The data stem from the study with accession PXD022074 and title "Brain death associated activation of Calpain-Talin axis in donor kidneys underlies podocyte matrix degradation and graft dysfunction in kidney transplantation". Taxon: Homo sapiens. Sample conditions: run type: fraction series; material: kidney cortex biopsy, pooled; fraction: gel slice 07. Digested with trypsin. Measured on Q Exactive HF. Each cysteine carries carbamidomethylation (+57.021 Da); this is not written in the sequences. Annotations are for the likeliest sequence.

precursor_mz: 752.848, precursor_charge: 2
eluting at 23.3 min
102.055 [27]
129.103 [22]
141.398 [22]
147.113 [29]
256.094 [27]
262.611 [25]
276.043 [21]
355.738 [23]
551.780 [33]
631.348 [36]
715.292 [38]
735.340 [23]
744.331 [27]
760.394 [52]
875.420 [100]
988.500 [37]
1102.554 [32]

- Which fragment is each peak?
  y1: 147.113
y5: 631.348
y6: 760.394
y7: 875.420
y8: 988.500
y9: 1102.554
y9 2+: 551.780
y1-H2O: 129.103
b3-H2O: 256.094
precursor-NH3 2+: 744.331
imm. E: 102.055

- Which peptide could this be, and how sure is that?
  GSEENLDEAREQK 99%

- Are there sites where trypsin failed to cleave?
  1 skipped, after R10.

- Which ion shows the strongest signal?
  mz=875.420; ion=y7; description=the last 7 residues (DEAREQK), charge 1+